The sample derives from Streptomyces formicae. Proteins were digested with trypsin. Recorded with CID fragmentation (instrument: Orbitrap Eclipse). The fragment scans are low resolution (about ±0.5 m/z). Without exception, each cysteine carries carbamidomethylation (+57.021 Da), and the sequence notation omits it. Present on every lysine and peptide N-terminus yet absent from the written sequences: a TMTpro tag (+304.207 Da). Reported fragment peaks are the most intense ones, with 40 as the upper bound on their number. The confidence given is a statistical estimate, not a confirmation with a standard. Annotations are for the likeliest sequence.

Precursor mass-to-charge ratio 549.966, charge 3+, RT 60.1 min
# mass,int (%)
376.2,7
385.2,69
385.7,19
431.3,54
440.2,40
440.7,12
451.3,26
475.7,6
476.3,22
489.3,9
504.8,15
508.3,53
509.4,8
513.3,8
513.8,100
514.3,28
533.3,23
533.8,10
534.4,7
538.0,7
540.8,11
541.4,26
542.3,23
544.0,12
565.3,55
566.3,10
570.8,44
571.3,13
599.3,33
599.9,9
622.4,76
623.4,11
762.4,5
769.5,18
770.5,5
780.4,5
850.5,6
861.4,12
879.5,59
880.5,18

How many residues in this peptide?
11 residues in total.

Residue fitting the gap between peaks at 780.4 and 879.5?
gap=99.1; residue=valine (V); residue mass=99.1

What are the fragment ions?
451.3 y1+ +K | 508.3 y2+ +G | 565.3 y3+ +G | 622.4 y4+ +G | 769.5 y5+ +F | 385.2 y5++ | 780.4 b5+ | 879.5 b6+ +V | 440.2 b6++ | 513.8 b7++ +F | 570.8 b9++ +GG | 599.3 b10++ +G | 376.2 y5-H2O++ | 762.4 b5-H2O+ | 861.4 b6-H2O+ | 504.8 b7-H2O++ | 533.3 b8-H2O++ | 431.3 b6-H2O++ or b2-H2O+ | 544.0 prec-H2O+++ | 509.4 y2+ 13C | 566.3 y3+ 13C | 623.4 y4+ 13C | 770.5 y5+ 13C | 880.5 b6+ 13C

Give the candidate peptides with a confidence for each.
SGDESVFGGGK
Est. probability: 0.99

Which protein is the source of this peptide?
Urease subunit alpha (ureC, A0A291Q0W6), residues 43 to 53.